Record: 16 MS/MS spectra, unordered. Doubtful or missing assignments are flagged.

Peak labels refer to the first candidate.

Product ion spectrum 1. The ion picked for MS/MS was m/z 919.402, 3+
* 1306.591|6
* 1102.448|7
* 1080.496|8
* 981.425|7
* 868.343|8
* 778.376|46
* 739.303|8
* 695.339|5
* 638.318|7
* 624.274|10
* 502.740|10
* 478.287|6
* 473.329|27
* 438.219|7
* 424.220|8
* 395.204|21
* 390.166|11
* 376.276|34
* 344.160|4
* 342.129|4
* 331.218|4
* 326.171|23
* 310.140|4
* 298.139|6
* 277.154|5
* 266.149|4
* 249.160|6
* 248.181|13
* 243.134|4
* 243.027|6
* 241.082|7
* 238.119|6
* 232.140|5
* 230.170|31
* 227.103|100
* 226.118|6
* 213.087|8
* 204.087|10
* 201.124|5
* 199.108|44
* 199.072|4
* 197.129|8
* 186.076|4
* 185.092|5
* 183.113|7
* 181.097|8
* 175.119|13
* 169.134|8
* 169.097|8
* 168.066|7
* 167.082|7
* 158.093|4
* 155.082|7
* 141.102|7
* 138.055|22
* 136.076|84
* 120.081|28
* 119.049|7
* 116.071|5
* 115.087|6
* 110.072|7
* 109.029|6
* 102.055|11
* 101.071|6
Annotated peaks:
y(1)	175.119
y(2)	232.140
y(3)	395.204
y(5)	624.274
y(6)	739.303
y(7)	868.343
y(8)	981.425
y(9)	1080.496
y(11)	1306.591
b(1)	331.218
b(2)	478.287
b(3)	638.318
b(4)	695.339
b(7)	1102.448
y(1)-NH3	158.093
b(5)-H3PO4	778.376
int(APE)	298.139
int(PEV)	326.171
int(PEY)	390.166
E immonium	102.055
F immonium	120.081
Y immonium	136.076
whole tag	230.170
Candidates:
#1 (tmt)-TFC(cam)GT(ph)PEYLAPEVLEDNDYGR picked at isotope +1, 90%

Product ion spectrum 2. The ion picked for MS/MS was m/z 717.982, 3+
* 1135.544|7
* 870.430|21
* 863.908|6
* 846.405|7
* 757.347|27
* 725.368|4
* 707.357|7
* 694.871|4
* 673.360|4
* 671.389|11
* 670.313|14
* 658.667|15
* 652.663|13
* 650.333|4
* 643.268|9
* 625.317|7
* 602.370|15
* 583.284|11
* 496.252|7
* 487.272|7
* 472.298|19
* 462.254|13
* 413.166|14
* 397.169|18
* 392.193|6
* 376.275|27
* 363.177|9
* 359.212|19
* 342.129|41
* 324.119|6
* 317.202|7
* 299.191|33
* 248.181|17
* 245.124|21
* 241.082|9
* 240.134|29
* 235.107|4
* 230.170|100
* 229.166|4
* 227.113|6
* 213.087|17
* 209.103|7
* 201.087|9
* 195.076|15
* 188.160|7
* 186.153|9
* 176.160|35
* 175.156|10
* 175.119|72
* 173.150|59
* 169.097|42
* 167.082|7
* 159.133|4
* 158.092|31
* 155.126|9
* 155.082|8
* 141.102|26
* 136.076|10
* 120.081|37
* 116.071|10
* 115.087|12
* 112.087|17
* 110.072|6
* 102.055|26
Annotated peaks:
y(1)	175.119
y(4)	496.252
y(5)	583.284
y(6)	670.313
y(7)	757.347
y(8)	870.430
b(1)	397.169
y(1)-NH3	158.092
y(2)-NH3	245.124
y(3)-NH3	392.193
y(12)-H3PO4²⁺	625.317
b(2)-H3PO4	462.254
b(3)-H2O	643.268
b(4)-H3PO4	650.333
b(5)-H3PO4	707.357
R-NH3 immonium	112.087
F immonium	120.081
Y immonium	136.076
whole tag	230.170
Candidates:
#1 (tmt)-S(ph)YTSGPGS(ph)RISSSSFSR, 80%
#2 (tmt)-SYT(ph)SGPGS(ph)RISSSSFSR, 10%
#3 (tmt)-SYTS(ph)GPGS(ph)RISSSSFSR, 10%
The site of the modification is ambiguous.

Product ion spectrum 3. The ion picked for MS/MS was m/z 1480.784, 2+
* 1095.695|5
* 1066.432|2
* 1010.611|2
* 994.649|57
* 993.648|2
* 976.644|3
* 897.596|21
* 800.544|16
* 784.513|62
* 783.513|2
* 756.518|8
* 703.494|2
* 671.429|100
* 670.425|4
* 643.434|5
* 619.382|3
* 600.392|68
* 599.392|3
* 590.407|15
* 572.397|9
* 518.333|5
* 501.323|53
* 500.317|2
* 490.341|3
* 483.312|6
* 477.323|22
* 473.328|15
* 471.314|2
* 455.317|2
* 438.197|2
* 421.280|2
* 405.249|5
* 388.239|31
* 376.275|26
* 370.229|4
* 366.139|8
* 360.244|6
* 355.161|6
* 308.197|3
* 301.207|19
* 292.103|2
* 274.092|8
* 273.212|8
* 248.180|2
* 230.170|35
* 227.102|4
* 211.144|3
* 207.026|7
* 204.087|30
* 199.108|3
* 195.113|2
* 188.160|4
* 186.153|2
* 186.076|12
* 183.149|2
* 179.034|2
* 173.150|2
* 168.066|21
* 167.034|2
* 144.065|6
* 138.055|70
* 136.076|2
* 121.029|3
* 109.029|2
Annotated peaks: -
Candidates: none found

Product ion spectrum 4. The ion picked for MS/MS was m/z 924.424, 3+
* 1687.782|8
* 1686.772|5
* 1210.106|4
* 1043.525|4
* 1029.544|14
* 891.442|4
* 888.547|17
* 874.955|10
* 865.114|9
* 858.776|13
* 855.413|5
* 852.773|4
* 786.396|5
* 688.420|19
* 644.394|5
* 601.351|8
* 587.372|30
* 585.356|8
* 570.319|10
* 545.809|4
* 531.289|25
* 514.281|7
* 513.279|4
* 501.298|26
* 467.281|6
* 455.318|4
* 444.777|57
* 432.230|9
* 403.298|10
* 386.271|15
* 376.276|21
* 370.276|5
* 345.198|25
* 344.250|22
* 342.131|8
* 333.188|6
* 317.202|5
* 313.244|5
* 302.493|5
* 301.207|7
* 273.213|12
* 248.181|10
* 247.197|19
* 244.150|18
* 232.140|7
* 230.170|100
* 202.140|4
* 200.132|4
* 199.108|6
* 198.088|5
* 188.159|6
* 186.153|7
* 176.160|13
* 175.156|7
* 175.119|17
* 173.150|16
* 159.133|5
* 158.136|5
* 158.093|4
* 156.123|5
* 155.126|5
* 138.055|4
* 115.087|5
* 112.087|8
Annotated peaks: -
Candidates: no confident match

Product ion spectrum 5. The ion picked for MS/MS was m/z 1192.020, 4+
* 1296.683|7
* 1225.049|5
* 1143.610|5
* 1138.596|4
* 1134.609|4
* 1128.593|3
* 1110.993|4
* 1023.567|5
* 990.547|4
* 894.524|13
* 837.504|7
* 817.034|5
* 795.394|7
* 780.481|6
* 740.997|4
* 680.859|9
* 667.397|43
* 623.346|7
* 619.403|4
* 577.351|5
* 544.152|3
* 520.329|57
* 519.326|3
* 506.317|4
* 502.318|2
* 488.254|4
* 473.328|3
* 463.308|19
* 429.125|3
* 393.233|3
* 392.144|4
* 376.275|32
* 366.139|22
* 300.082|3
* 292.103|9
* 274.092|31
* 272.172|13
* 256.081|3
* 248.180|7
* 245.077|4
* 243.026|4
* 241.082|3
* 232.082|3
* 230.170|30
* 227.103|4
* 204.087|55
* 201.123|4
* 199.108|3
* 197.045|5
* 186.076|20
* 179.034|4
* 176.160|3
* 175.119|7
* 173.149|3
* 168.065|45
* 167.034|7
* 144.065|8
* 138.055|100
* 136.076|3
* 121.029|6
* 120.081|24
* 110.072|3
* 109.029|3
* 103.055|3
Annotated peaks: -
Candidates: none found

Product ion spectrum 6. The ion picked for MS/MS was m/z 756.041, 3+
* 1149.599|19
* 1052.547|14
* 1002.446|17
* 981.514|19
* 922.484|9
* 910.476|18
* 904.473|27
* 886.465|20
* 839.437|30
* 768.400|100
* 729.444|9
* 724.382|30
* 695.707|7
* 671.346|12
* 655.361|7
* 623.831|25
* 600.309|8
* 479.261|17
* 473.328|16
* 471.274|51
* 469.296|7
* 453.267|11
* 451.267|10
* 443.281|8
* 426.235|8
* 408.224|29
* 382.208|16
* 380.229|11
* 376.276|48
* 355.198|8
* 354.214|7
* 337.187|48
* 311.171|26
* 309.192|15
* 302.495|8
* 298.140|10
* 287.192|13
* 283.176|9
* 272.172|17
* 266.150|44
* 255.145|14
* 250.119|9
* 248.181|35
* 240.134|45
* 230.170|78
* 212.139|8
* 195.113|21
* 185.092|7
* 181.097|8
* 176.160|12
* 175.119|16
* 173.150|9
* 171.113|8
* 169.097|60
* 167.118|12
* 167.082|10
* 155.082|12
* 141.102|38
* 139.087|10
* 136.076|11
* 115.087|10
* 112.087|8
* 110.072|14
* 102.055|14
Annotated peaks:
y(1)	175.119
y(2)	272.172
y(5)	600.309
y(6)	671.346
y(7)	768.400
y(8)	839.437
y(9)	910.476
y(10)	981.514
y(11)	1052.547
y(12)	1149.599
y(13)²⁺	623.831
b(1)	287.192
y(2)-NH3	255.145
b(3)-H3PO4	453.267
b(6)-H3PO4	724.382
b(8)-H3PO4	922.484
b(8)-H2O	1002.446
int(PAA)	240.134
int(PPA)	266.150
int(PAE)	298.140
int(PAAA)	311.171
int(PPAA)	337.187
int(PAAAA)	382.208
int(PPAAA)	408.224
int(PPAAAA)	479.261
E immonium	102.055
R-NH3 immonium	112.087
whole tag	230.170
Candidates:
#1 (tmt)-GPS(ph)PSSPTPPAAAAPAEQAPR, 50%
#2 (tmt)-GPSPSS(ph)PTPPAAAAPAEQAPR, 45%
The site of the modification is ambiguous.

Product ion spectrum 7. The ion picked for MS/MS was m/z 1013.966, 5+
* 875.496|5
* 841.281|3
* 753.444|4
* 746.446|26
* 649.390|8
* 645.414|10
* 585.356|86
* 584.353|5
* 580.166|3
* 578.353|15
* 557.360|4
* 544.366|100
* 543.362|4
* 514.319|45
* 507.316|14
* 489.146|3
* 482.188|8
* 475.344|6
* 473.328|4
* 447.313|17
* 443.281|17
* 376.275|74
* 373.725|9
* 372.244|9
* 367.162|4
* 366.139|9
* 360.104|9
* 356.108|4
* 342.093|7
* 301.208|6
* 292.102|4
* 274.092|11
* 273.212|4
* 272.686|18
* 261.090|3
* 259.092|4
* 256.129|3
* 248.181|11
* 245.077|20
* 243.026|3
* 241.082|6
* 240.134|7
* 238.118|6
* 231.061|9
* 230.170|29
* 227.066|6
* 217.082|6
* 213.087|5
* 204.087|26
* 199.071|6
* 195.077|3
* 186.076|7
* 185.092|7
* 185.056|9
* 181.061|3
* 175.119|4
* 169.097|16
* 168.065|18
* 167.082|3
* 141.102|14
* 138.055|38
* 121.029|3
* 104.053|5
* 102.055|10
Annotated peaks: -
Candidates: no peptide assigned

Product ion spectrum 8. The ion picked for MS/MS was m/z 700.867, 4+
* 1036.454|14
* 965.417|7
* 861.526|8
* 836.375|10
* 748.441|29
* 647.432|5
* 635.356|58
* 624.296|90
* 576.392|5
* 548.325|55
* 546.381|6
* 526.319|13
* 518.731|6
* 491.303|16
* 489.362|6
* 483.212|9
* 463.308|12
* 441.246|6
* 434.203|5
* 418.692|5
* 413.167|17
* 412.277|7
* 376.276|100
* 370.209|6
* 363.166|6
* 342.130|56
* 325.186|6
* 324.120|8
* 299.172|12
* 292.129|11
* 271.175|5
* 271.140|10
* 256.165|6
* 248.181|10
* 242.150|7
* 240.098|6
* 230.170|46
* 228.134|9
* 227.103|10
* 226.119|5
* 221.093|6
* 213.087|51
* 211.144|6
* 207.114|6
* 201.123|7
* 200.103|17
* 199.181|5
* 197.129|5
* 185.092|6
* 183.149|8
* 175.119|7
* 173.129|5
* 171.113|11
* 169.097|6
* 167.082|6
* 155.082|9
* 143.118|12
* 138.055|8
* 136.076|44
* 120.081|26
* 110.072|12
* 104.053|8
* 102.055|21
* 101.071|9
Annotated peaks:
y(1)	376.276
y(2)	491.303
y(3)	548.325
y(4)	635.356
y(5)	748.441
y(6)	861.526
b(3)	624.296
b(5)	836.375
b(6)	965.417
b(7)	1036.454
b(2)-H3PO4	412.277
b(3)-H3PO4	526.319
int(AV-CO)	143.118
int(AV)	171.113
int(LS-CO)	173.129
int(PD-CO)	185.092
int(QA)	200.103
int(LS)	201.123
int(PD)	213.087
int(YG)	221.093
int(IN)	228.134
int(AVA)	242.150
int(AAI)	256.165
int(QAA)	271.140
int(AYG)	292.129
int(AVQ)	299.172
int(PDE-H2O)	324.120
int(INP)	325.186
int(PDE)	342.130
int(AYGA)	363.166
int(AAVQ)	370.209
int(PDEA)	413.167
Q immonium	101.071
E immonium	102.055
Y immonium	136.076
whole tag	230.170
Candidates:
#1 (tmt)-S(ph)INPDEAVAYGAAVQAAILSGDK(tmt) picked at isotope +2, 99%

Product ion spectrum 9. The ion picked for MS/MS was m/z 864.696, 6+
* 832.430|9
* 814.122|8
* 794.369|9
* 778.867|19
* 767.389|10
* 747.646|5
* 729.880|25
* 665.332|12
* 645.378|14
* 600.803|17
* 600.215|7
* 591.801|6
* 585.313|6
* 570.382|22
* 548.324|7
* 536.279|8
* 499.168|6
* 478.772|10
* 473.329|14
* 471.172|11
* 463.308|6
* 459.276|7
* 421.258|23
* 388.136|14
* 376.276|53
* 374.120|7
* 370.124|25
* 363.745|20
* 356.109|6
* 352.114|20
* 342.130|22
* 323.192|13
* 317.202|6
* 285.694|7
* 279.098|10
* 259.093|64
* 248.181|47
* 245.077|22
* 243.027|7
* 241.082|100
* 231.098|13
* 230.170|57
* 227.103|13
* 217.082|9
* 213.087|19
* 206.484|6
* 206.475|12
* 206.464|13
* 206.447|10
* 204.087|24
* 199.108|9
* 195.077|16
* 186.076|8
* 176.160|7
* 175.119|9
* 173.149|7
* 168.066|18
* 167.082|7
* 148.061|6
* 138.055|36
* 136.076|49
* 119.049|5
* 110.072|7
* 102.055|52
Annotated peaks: -
Candidates: not identified

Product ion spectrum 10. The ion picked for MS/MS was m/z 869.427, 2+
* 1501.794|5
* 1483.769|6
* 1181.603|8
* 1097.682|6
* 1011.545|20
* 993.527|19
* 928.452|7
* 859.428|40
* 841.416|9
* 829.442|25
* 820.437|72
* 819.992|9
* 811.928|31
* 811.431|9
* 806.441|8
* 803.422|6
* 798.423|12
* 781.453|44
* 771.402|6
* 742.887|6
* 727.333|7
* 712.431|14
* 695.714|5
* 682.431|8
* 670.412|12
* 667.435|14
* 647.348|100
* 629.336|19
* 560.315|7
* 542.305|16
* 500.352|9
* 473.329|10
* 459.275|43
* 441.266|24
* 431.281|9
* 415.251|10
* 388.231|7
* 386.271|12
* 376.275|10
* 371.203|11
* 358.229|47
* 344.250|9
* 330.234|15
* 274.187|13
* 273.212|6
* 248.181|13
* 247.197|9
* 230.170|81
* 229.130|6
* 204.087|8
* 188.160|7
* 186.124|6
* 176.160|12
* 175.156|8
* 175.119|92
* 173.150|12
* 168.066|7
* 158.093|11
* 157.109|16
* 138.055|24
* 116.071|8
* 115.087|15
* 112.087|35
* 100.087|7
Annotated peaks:
y(1)	175.119
y(2)	274.187
y(3)	388.231
y(5)	560.315
y(6)	647.348
y(8)	859.428
b(1)	358.229
b(2)	459.275
b(4)	712.431
y(1)-H2O	157.109
y(1)-NH3	158.093
y(3)-NH3	371.203
y(5)-H2O	542.305
y(6)-H2O	629.336
y(8)-H2O	841.416
y(9)-H3PO4	928.452
b(2)-H2O	441.266
b(5)-H3PO4	781.453
b(7)-H3PO4	993.527
b(9)-H3PO4	1181.603
a(1)	330.234
a(2)	431.281
precursor-H3PO4²⁺	820.437
R-NH3 immonium	112.087
whole tag	230.170
Candidates:
#1 (tmt)-QTPRS(ph)PDSTANVR, 95%

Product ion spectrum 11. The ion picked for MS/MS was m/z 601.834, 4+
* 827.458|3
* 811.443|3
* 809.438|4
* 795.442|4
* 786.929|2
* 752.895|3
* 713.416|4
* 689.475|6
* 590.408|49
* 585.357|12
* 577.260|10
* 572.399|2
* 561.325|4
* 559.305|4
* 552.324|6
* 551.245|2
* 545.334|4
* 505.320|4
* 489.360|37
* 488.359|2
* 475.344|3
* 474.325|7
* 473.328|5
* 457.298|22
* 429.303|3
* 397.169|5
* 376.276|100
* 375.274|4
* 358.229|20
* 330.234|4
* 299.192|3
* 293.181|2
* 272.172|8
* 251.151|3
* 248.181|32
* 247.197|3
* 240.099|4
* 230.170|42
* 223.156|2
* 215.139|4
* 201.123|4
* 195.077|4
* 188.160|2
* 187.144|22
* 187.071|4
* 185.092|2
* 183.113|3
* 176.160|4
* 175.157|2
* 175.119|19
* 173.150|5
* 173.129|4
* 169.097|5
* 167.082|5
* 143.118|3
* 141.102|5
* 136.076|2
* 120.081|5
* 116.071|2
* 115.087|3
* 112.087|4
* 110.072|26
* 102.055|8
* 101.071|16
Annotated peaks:
y(1)	376.276
y(2)	489.360
y(3)	590.408
y(4)	689.475
b(1)	358.229
b(2)	457.298
b(3)	585.357
b(4)	713.416
b(5)	827.458
y(3)-H2O	572.399
b(11)-H3PO4²⁺	752.895
a(1)	330.234
a(2)	429.303
int(SL-CO)	173.129
int(SL-H2O)	183.113
int(TL-CO)	187.144
int(SL)	201.123
int(TL)	215.139
int(LH-CO)	223.156
int(LH)	251.151
Q immonium	101.071
H immonium	110.072
R-NH3 immonium	112.087
whole tag	230.170
Candidates:
#1 (tmt)-QVQQNS(ph)LHRDSLVTLK(tmt), 60%
#2 (tmt)-QVQQNSLHRDS(ph)LVTLK(tmt), 40%
The site of the modification is ambiguous.

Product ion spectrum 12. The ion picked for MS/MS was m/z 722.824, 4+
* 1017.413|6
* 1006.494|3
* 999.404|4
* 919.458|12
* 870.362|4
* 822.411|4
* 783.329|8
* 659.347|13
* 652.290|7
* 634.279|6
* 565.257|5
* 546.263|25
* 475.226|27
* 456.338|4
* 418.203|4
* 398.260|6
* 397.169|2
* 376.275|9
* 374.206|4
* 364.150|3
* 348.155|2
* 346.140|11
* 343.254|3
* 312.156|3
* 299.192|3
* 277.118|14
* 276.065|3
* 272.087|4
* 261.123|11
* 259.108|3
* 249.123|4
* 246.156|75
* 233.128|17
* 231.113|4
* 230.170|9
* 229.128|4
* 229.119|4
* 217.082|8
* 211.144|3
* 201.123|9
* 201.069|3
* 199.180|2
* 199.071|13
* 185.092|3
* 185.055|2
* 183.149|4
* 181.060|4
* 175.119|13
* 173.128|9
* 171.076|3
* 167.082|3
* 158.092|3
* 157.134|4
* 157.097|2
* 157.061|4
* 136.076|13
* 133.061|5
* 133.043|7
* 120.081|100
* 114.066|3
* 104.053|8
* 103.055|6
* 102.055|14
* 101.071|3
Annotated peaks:
y(1)	175.119
y(2)	246.156
y(4)	418.203
y(5)	475.226
y(6)	546.263
y(7)	659.347
y(8)	822.411
y(9)	919.458
y(10)	1006.494
b(1)	397.169
b(7)	1017.413
y(1)-NH3	158.092
y(2)-NH3	229.128
b(2)-H3PO4	398.260
b(3)-H2O	565.257
b(4)-H2O	652.290
b(5)-H2O	783.329
b(6)-H2O	870.362
b(7)-H2O	999.404
int(SP-CO)	157.097
int(SP-H2O)	167.082
int(SL-CO)	173.128
int(SP)	185.092
int(SE-H2O)	199.071
int(SL)	201.123
int(SE)	217.082
int(LD)	229.119
int(PY-CO)	233.128
int(EF-CO)	249.123
int(EF-H2O)	259.108
int(PY)	261.123
int(DC(cam))	276.065
int(EF)	277.118
int(SEF-H2O)	346.140
int(SPY)	348.155
int(SEF)	364.150
int(PYL)	374.206
E immonium	102.055
M immonium	104.053
F immonium	120.081
C(cam) immonium	133.043
Y immonium	136.076
whole tag	230.170
Candidates:
#1 (tmt)-S(ph)VSSMSEFESLLDC(cam)SPYLAGGDAR picked at isotope +1, 95%

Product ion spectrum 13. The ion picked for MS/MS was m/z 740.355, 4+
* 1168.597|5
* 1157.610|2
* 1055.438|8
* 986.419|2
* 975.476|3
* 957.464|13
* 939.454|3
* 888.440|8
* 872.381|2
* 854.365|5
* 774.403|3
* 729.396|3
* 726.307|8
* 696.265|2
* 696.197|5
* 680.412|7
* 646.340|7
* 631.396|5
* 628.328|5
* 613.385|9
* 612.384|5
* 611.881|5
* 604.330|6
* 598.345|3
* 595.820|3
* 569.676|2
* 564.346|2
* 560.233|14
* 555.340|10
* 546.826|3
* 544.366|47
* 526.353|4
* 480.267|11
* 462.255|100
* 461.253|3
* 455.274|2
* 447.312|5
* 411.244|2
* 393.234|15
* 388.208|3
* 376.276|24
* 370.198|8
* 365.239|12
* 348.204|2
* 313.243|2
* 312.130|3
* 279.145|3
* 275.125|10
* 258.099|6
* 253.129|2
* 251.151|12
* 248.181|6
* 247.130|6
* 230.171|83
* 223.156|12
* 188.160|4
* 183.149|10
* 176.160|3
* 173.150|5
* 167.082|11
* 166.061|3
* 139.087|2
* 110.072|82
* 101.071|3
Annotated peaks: -
Candidates: not identified

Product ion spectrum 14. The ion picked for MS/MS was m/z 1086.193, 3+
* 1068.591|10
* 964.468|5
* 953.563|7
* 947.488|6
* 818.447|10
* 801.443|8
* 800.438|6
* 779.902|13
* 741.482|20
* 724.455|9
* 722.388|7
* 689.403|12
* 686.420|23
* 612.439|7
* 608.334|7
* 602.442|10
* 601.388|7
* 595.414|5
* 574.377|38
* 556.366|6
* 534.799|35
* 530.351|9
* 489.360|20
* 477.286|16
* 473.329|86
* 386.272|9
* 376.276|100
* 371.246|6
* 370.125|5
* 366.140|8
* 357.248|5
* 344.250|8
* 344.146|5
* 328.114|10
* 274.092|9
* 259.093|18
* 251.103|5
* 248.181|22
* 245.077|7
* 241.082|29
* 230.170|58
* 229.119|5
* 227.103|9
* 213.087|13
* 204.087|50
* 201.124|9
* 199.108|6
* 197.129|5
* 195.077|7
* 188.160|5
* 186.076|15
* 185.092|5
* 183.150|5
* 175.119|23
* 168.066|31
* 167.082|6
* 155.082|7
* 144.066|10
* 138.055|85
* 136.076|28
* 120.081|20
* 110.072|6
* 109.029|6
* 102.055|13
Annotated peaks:
y(1)	376.276
y(2)	473.329
y(3)	574.377
y(4)	689.403
y(5)	818.447
y(6)	947.488
b(1)	386.272
b(3)	612.439
b(4)	741.482
b(4)²⁺	371.246
b(6)	953.563
b(6)²⁺	477.286
b(7)	1068.591
b(7)²⁺	534.799
b(8)²⁺	608.334
b(10)²⁺	722.388
b(11)²⁺	779.902
y(3)-H2O	556.366
y(5)-H2O	800.438
b(3)-NH3	595.414
b(4)-NH3	724.455
int(PD-CO)	185.092
int(TP)	199.108
int(LD-CO)	201.124
int(PD)	213.087
int(EP)	227.103
int(LD)	229.119
int(EE-H2O)	241.082
int(DE)	245.077
int(EE)	259.093
int(PDD)	328.114
int(LDD)	344.146
E immonium	102.055
F immonium	120.081
Y immonium	136.076
whole tag	230.170
y(5)-H2O+i	801.443
Candidates:
#1 (tmt)-RILEPDDFLDDLDDEDYEEDTPK(tmt) picked at isotope +1, 90%

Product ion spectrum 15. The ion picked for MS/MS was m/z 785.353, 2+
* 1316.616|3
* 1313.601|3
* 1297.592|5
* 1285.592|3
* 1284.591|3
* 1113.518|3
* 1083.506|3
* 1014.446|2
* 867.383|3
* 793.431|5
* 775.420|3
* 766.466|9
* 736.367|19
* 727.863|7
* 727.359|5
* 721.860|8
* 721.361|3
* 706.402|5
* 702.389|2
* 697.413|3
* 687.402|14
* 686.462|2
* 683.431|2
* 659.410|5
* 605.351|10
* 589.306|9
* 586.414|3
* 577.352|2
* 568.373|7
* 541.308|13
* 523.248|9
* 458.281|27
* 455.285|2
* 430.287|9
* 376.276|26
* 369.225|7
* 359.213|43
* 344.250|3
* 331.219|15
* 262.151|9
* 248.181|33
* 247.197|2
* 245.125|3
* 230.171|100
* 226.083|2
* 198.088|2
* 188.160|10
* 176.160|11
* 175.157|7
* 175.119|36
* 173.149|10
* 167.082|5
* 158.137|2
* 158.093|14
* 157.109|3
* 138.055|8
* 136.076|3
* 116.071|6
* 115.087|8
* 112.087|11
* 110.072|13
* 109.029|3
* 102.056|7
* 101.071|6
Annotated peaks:
y(1)	175.119
y(2)	262.151
y(5)	523.248
b(1)	359.213
b(2)	458.281
b(3)	605.351
b(4)	706.402
b(5)	793.431
y(1)-H2O	157.109
y(1)-NH3	158.093
y(2)-NH3	245.125
y(9)-H3PO4	867.383
y(10)-H3PO4	1014.446
y(11)-H3PO4	1113.518
b(5)-H2O	775.420
a(1)	331.219
a(2)	430.287
a(3)	577.352
precursor-H3PO4²⁺	736.367
E immonium	102.056
R-NH3 immonium	112.087
whole tag	230.171
Candidates:
#1 (tmt)-EVFTSSS(ph)SSSSR, 55%
#2 (tmt)-EVFTSS(ph)SSSSSR, 25%
#3 (tmt)-EVFTS(ph)SSSSSSR, 10%
The site of the modification is ambiguous.

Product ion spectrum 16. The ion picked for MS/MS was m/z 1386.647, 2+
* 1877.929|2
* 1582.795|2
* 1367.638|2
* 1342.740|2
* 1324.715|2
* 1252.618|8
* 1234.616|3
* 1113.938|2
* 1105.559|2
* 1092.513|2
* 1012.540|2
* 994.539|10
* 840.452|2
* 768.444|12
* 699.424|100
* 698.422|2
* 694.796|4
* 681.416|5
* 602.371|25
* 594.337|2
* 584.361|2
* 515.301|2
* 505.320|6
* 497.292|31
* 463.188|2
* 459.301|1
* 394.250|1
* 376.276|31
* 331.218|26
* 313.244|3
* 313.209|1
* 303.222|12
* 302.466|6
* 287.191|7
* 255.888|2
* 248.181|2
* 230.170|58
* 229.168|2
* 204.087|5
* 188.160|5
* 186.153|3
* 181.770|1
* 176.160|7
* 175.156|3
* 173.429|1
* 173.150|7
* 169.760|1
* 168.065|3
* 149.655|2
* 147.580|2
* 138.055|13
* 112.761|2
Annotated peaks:
y(1)	376.276
y(2)	505.320
y(3)	602.371
y(4)	699.424
y(7)	1092.513
b(1)	331.218
y(3)-H2O	584.361
y(4)-H2O	681.416
y(5)-H3PO4	768.444
y(7)-H3PO4	994.539
y(9)-H3PO4	1252.618
b(3)-H3PO4	497.292
b(8)-H3PO4	1324.715
b(10)-H3PO4	1582.795
a(1)	303.222
whole tag	230.170
Candidates:
#1 (tmt)-TPS(ph)PK(tmt)EEDEEPES(ph)PPEK(tmt), 95%

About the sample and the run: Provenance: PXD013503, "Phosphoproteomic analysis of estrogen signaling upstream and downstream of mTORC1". In terms of species, the sample is from Homo sapiens. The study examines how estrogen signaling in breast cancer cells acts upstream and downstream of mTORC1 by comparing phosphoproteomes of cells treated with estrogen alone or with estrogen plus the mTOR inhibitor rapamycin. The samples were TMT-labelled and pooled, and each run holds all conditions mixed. Mass spectrometer: Q Exactive.